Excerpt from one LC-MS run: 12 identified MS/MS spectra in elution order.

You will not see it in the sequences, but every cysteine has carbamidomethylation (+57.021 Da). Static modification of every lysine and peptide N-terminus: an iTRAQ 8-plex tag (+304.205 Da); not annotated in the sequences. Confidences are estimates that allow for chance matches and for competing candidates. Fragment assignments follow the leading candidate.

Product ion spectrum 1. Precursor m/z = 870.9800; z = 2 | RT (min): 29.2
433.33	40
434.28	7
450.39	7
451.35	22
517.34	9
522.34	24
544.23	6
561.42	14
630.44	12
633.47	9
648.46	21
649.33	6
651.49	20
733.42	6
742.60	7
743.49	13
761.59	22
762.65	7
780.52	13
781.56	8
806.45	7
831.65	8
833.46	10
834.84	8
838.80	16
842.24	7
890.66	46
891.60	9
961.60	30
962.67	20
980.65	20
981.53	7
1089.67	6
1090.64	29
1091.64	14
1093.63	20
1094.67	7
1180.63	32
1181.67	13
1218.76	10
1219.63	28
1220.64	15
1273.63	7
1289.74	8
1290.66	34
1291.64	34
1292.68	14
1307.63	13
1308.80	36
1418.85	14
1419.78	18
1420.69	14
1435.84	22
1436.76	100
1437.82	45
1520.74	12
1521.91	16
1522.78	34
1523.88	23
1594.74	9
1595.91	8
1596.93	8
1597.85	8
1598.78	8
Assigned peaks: y1 +K at 451.35, y2 +A at 522.34, y3 +E at 651.49, y4 +E at 780.52, y6 +EA at 980.65, y7 +L at 1093.63, y8 +S at 1180.63, y9 +Q at 1308.80, b1 +Q at 433.33, b2 +Q at 561.42, b3 +S at 648.46, b4 +L at 761.59, b5 +E at 890.66, b6 +A at 961.60, b7 +E at 1090.64, b8 +E at 1219.63, b9 +A at 1290.66, y3-H2O at 633.47, y5-H2O at 833.46, b2-NH3 at 544.23, b3-H2O at 630.44, b4-H2O at 743.49, b9-NH3 at 1273.63, a4 at 733.42, b3 M+1 at 649.33, b4 M+1 at 762.65, y4 M+1 at 781.56, b5 M+1 at 891.60, b6 M+1 at 962.67, y6 M+1 at 981.53, b7 M+1 at 1091.64, y7 M+1 at 1094.67, y8 M+1 at 1181.67, b8 M+1 at 1220.64, b9 M+1 at 1291.64
Candidate: QQSLEAEEAK (99%)
Precursor error: -3.5 ppm
Intensity explained: 58%
From protein: Drebrin (Dbn1, Q07266)
Neutral mass: 1739.945 Da

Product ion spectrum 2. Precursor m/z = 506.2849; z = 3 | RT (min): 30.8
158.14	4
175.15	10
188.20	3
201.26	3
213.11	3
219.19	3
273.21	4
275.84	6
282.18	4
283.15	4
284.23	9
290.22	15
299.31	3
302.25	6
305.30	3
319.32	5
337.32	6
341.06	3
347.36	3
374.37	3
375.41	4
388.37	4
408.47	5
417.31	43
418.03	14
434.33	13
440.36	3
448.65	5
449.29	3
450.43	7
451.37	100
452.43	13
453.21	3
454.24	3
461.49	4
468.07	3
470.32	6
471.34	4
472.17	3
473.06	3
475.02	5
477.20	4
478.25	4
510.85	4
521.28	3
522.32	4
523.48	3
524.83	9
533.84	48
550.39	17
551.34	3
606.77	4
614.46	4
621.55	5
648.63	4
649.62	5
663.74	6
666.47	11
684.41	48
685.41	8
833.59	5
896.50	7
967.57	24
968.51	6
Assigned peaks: y1 +K at 451.37, y2 +V at 550.39, y3 +A at 621.55, y5 +PD at 833.59, y5++ at 417.31, b1 +E at 434.33, b2 +S at 521.28, b3 +Y at 684.41, b5 +PD at 896.50, b6 +A at 967.57, b7++ +V at 533.84, b3-H2O at 666.47, b7-H2O++ at 524.83, y1 M+1 at 452.43, y2 M+1 at 551.34, b3 M+1 at 685.41, b6 M+1 at 968.51
Candidate: ESYPDAVK (99%)
Precursor error: -4.3 ppm
Intensity explained: 62%
From protein: Non-structural maintenance of chromosomes element 1 homolog (Nsmce1, Q499U6)
Neutral mass: 1515.833 Da

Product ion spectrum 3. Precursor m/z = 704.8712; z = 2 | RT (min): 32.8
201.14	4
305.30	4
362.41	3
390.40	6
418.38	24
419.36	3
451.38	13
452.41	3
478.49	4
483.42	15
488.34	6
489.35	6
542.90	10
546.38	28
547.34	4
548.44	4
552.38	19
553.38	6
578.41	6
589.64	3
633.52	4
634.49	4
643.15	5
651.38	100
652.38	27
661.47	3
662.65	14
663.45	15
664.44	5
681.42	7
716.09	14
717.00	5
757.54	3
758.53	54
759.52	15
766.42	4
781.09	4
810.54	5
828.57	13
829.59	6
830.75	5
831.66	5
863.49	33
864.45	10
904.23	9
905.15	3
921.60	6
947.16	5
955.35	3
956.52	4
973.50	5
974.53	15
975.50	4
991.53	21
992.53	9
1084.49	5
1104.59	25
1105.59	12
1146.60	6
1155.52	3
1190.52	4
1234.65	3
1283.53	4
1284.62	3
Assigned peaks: y4 at 488.34, y5 +Y at 651.38, y6 +D at 766.42, y7 +P at 863.49, y8 +Q at 991.53, b1 +I at 418.38, b2 +Q at 546.38, b4 +PD at 758.53, b5 +Y at 921.60, b8 +PSE at 1234.65, y8-H2O at 973.50, y8-NH3 at 974.53, a1 at 390.40, b1 M+1 at 419.36, b2 M+1 at 547.34, y5 M+1 at 652.38, b4 M+1 at 759.52, y7 M+1 at 864.45, y8-NH3 M+1 at 975.50, y8 M+1 at 992.53
Candidate: IQPDYPSER (99%)
Precursor error: -1.6 ppm
Intensity explained: 55%
From protein: Sin3A associated protein 130 (Sap130, A0ABK0MAF5)
Neutral mass: 1407.728 Da

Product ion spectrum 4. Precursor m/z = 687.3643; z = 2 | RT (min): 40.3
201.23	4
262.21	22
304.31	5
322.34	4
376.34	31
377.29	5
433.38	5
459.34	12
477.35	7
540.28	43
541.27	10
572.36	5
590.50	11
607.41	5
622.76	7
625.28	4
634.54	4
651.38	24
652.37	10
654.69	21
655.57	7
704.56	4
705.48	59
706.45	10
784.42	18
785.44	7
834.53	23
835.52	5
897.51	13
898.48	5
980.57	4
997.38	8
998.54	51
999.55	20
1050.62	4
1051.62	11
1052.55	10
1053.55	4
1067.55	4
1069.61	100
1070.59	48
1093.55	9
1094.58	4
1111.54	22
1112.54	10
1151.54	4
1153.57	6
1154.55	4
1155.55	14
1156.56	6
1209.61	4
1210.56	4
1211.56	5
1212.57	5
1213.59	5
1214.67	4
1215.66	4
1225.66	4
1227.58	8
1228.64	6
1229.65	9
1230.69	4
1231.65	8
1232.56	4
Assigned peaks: y3 +TTR at 377.29, y4 +Y at 540.28, y6 +DE at 784.42, y7 +L at 897.51, y8 +T at 998.54, b1 +A at 376.34, b2 +T at 477.35, b3 +L at 590.50, b4 +D at 705.48, b5 +E at 834.53, y5-H2O at 651.38, b2-H2O at 459.34, b3-H2O at 572.36, y4 M+1 at 541.27, b4 M+1 at 706.45, y6 M+1 at 785.44, b5 M+1 at 835.52, y7 M+1 at 898.48, y8 M+1 at 999.55
Candidate: ATLDEYTTR (99%)
Precursor error: -0.0 ppm
Intensity explained: 45%
Neutral mass: 1372.714 Da

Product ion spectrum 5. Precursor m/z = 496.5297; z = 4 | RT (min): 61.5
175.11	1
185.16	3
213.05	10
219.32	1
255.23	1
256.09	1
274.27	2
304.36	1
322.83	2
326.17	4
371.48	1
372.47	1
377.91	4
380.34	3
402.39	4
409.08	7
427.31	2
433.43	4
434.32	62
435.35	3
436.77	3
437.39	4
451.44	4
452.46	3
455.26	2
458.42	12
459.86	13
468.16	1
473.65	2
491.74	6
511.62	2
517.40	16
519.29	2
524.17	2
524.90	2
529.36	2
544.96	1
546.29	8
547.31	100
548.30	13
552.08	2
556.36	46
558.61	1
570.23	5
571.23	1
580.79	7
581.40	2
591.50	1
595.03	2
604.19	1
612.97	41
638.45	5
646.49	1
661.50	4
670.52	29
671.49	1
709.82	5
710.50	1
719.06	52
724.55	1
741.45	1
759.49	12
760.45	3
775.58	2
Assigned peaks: y6++ at 556.36, y7++ +L at 612.97, y8++ +D at 670.52, y9++ +P at 719.06, y10+++ +L at 517.40, b1 +E at 434.32, b2 +L at 547.31, b4 +PD at 759.49, b5++ +L at 436.77, b2-H2O at 529.36, b1 M+1 at 435.35, b2 M+1 at 548.30, b4 M+1 at 760.45
Candidate: ELPDLEDLM[Oxidation]KR (99%)
Precursor error: -3.6 ppm
Intensity explained: 71%
Neutral mass: 1982.090 Da

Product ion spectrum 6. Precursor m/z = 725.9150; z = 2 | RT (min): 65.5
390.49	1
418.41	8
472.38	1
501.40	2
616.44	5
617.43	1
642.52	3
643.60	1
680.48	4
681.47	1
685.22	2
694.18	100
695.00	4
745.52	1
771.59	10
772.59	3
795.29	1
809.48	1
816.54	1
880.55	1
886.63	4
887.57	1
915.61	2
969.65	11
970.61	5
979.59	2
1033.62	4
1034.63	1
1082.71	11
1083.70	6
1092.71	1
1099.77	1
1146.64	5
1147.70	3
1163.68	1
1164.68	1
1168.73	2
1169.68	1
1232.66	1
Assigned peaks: y4 at 472.38, y6 +AV at 642.52, y7 +E at 771.59, y8 +D at 886.63, y9 +M[Oxidation] at 1033.62, b1 +L at 418.41, b3 +M[Oxidation]D at 680.48, b5 +EA at 880.55, b6 +V at 979.59, b7 +L at 1092.71, b8 +A at 1163.68, b8-NH3 at 1146.64, y6 M+1 at 643.60, b3 M+1 at 681.47, y7 M+1 at 772.59, y8 M+1 at 887.57, y9 M+1 at 1034.63, b8-NH3 M+1 at 1147.70, b8 M+1 at 1164.68
Candidate: LM[Oxidation]DEAVLALR (90%)
Precursor error: -0.9 ppm
Intensity explained: 26%
From protein: Stalled ribosome sensor GCN1 (Gcn1, F1LRI5)
Neutral mass: 1449.815 Da

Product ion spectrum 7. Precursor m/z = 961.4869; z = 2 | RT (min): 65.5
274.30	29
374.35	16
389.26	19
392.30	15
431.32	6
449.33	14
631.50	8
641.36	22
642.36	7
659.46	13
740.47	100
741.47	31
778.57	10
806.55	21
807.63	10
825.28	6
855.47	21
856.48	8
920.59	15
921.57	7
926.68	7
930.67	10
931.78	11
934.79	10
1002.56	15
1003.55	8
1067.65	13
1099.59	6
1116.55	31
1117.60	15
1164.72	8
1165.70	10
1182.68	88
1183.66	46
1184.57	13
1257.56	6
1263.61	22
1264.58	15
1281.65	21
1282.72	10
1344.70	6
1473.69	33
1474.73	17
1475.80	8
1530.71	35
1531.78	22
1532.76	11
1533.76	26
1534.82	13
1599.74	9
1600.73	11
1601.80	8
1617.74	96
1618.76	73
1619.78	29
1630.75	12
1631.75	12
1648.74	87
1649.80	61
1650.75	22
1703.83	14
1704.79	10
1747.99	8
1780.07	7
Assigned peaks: y2 +VR at 274.30, y3 +D at 389.26, y5 +HD at 641.36, y6 +V at 740.47, y7 +D at 855.47, y8 +F at 1002.56, y9 +N at 1116.55, y10 +F at 1263.61, y12 +PL at 1473.69, y13 +G at 1530.71, b1 +S at 392.30, b2 +G at 449.33, b4 +PL at 659.46, b5 +F at 806.55, b6 +N at 920.59, b7 +F at 1067.65, b8 +D at 1182.68, b9 +V at 1281.65, b11 +HD at 1533.76, b12 +D at 1648.74, b13 +V at 1747.99, y9-NH3 at 1099.59, b2-H2O at 431.32, b8-H2O at 1164.72, b8-NH3 at 1165.70, b12-H2O at 1630.75, a4 at 631.50, a5 at 778.57, y5 M+1 at 642.36, y6 M+1 at 741.47, b5 M+1 at 807.63, y7 M+1 at 856.48, b6 M+1 at 921.57, y8 M+1 at 1003.55, y9 M+1 at 1117.60, b8 M+1 at 1183.66, y10 M+1 at 1264.58, b9 M+1 at 1282.72, y12 M+1 at 1474.73, y13 M+1 at 1531.78, b11 M+1 at 1534.82, b12-H2O M+1 at 1631.75, b12 M+1 at 1649.80
Candidate: SGPLFNFDVHDDVR (99%)
Precursor error: -2.3 ppm
Intensity explained: 72%
From protein: Similar to XAP-5 protein (Predicted), isoform CRA_a (Fam50a, A6KRQ9)
Neutral mass: 1920.959 Da

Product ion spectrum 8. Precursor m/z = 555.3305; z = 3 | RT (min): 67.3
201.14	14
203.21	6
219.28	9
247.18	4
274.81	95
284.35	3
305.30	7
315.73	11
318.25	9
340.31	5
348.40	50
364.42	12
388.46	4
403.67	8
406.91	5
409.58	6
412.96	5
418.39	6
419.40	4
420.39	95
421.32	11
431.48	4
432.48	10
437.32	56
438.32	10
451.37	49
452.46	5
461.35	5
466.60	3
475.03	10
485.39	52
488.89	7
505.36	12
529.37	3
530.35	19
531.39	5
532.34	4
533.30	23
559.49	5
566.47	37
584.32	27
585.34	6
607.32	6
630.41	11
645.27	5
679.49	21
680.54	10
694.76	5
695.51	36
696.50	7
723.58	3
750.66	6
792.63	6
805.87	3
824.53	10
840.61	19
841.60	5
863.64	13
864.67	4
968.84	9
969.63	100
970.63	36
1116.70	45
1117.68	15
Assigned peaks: y1 +K at 451.37, y2++ +P at 274.81, y3 +F at 695.51, y3++ at 348.40, y4 +E at 824.53, y4++ at 412.96, y7++ +PPL at 566.47, b1 +D at 420.39, b2 +I at 533.30, b3 +P at 630.41, b3++ at 315.73, b4++ +P at 364.42, b5 +L at 840.61, b6 +E at 969.63, b6++ at 485.39, b7 +F at 1116.70, b8++ +P at 607.32, y2-H2O at 530.35, a2 at 505.36, b1 M+1 at 421.32, y1 M+1 at 452.46, y3 M+1 at 696.50, b5 M+1 at 841.60, b6 M+1 at 970.63, b7 M+1 at 1117.68
Candidate: DIPPLEFPK (99%)
Precursor error: -6.6 ppm
Intensity explained: 70%
From protein: Bromodomain PHD finger transcription factor (Bptf, A0A8I5ZVH2)
Neutral mass: 1662.970 Da

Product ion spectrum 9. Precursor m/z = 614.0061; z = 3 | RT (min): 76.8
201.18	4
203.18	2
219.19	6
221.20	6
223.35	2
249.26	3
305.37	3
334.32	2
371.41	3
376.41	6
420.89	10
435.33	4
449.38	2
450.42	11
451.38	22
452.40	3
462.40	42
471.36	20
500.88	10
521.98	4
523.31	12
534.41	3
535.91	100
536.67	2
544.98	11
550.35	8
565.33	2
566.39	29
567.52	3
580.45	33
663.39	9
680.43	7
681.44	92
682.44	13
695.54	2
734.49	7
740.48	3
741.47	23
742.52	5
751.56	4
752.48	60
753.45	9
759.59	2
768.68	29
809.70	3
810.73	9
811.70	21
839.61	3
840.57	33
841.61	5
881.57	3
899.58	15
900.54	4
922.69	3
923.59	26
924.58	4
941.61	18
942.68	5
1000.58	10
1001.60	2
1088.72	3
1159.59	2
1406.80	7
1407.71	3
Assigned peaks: y1 +K at 451.38, y2 +D at 566.39, y3 +D at 681.44, y4 +A at 752.48, y5 +F at 899.58, y5++ at 450.42, y6 +T at 1000.58, y6++ at 500.88, y7++ +V at 550.35, b1 +A at 376.41, b2 +F at 523.31, b4 +AF at 741.47, b5 +V at 840.57, b5++ at 420.89, b6 +T at 941.61, b6++ at 471.36, b7 +F at 1088.72, b7++ at 544.98, b8 +A at 1159.59, b8++ at 580.45, b10++ +DD at 695.54, y3-H2O at 663.39, y4-H2O at 734.49, y5-H2O at 881.57, b6-H2O at 923.59, b6-H2O++ at 462.40, b7-H2O++ at 535.91, y1 M+1 at 452.40, y2 M+1 at 567.52, y3 M+1 at 682.44, b4 M+1 at 742.52, y4 M+1 at 753.45, b5 M+1 at 841.61, y5 M+1 at 900.54, b6-H2O M+1 at 924.58, b6 M+1 at 942.68, y6 M+1 at 1001.60
Candidate: AFAFVTFADDK (99%)
Precursor error: -3.4 ppm
Intensity explained: 83%
From protein: TAR DNA-binding protein 43 (Tardbp, A0A8I6GLU8)
Neutral mass: 1838.996 Da

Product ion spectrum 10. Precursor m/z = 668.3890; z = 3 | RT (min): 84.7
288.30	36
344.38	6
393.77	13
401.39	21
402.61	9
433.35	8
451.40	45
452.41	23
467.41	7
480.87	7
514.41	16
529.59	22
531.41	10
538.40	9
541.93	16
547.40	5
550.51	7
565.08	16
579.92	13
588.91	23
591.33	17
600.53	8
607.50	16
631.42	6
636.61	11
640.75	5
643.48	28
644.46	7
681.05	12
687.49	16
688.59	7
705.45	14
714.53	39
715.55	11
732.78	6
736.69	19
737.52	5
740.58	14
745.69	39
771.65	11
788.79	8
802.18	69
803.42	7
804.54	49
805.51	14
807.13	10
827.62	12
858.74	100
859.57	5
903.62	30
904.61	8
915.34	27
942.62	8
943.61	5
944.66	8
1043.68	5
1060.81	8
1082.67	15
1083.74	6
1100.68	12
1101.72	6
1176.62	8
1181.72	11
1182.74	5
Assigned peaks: y2 +LR at 288.30, y3 +L at 401.39, y4 +L at 514.41, y5 +E at 643.48, y6 +A at 714.53, y7 +I at 827.62, y10 +GTD at 1100.68, y11++ +V at 600.53, b1 +Q at 433.35, b2 +N at 547.40, b4 +GT at 705.45, b5 +V at 804.54, b6 +V at 903.62, b7++ +G at 480.87, b8++ +T at 531.41, b9 +D at 1176.62, b9++ at 588.91, b11++ +IA at 681.05, b12++ +E at 745.69, b13++ +L at 802.18, b14++ +L at 858.74, b15++ +L at 915.34, y10-H2O at 1082.67, y10-H2O++ at 541.93, y11-H2O at 1181.72, b4-H2O at 687.49, b9-H2O++ at 579.92, b10-H2O++ at 636.61, b12-H2O++ at 736.69, y8 or b7-H2O at 942.62, y5 M+1 at 644.46, b4-H2O M+1 at 688.59, y6 M+1 at 715.55, b5 M+1 at 805.51, b6 M+1 at 904.61, y10-H2O M+1 at 1083.74, y10 M+1 at 1101.72
Candidate: QNGTVVGTDIAELLLR (90%)
Precursor error: +4.3 ppm
Intensity explained: 71%
Neutral mass: 2002.145 Da

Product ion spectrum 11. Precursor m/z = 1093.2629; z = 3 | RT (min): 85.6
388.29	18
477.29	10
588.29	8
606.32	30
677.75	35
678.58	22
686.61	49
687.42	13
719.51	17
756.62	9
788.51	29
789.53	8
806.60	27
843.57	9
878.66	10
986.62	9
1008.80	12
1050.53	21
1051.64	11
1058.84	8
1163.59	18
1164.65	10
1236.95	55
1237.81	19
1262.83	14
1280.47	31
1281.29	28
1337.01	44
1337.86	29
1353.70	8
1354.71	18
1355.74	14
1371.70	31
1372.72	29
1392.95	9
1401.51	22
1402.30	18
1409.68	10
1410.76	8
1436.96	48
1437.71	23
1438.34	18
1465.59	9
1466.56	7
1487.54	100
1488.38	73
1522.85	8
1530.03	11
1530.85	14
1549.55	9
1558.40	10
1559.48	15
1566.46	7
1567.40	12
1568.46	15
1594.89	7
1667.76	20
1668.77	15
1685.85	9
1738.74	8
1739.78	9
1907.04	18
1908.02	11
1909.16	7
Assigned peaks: y8 at 986.62, y12 at 1371.70, y12++ at 686.61, y16++ at 878.66, y18++ +FI at 1008.80, y22++ at 1236.95, y23++ +S at 1280.47, y24++ +L at 1337.01, y25++ +E at 1401.51, y26++ +A at 1436.96, b2 +TA at 477.29, b3 +E at 606.32, b4 +L at 719.51, b7 +SPF at 1050.53, b8 +I at 1163.59, b9 +V at 1262.83, b10 +F at 1409.68, b11 +I at 1522.85, b15 at 1907.04, y12-NH3 at 1354.71, y15-NH3 at 1667.76, b3-H2O at 588.29, b7 M+1 at 1051.64, b8 M+1 at 1164.65, y12-NH3 M+1 at 1355.74, y12 M+1 at 1372.72, b10 M+1 at 1410.76, y15-NH3 M+1 at 1668.77, b15 M+1 at 1908.02
Candidate: TAELSPFIVFIAPTDQGAETEALRQLR (99%)
Precursor error: +0.2 ppm
Intensity explained: 48%
From protein: 55 kDa erythrocyte membrane protein (Mpp1, Q6F6B2)
Neutral mass: 3276.767 Da

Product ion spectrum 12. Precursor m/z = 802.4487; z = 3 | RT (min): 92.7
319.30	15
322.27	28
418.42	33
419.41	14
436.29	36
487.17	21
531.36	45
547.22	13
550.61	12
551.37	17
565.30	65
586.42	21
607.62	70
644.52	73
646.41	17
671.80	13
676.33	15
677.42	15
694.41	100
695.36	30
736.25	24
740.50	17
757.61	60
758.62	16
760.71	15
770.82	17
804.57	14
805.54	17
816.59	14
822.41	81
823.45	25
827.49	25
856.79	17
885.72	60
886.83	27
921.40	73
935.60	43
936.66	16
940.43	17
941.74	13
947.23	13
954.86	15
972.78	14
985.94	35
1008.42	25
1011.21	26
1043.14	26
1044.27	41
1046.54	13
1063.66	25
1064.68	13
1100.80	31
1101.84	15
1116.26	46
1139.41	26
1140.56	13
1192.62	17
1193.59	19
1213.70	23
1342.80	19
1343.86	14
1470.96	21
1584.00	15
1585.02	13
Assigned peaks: y2 +FR at 322.27, y3 +N at 436.29, y4 +E at 565.30, y5 +E at 694.41, y6 +Q at 822.41, y7 +L at 935.60, y8 +Q at 1063.66, y9 +E at 1192.62, b1 +L at 418.42, b2 +L at 531.36, b3 +L at 644.52, b4 +L at 757.61, b5 +Q at 885.72, b6 +S at 972.78, b7 +Q at 1100.80, b8++ +L at 607.62, b9 +E at 1342.80, b10 +Q at 1470.96, b10++ at 736.25, b11 +L at 1584.00, b12++ +Q at 856.79, b13++ +E at 921.40, b14++ +E at 985.94, b16++ +NF at 1116.26, y5-H2O at 676.33, y5-NH3 at 677.42, y8-NH3 at 1046.54, y5 M+1 at 695.36, b4 M+1 at 758.62, y6 M+1 at 823.45, b5 M+1 at 886.83, y7 M+1 at 936.66, y8 M+1 at 1064.68, b7 M+1 at 1101.84, b9 M+1 at 1343.86, b11 M+1 at 1585.02
Candidate: LLLLQSQLEQLQEENFR (99%)
Precursor error: -1.1 ppm
Intensity explained: 70%
From protein: Hook microtubule-tethering protein 2 (Hook2, A0ABK0LU36)
Neutral mass: 2404.324 Da

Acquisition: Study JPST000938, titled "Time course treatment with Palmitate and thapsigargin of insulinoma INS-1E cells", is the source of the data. Material from Rattus rattus was analysed. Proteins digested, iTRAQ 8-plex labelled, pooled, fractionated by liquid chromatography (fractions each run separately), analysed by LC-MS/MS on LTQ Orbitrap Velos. Conditions of this sample: material: INS-1E insulinoma cells; strain: INS-1E. Cleavage enzyme: trypsin. Measured on LTQ Orbitrap Velos (CID). MS2 resolution: low (0.5 m/z tolerance).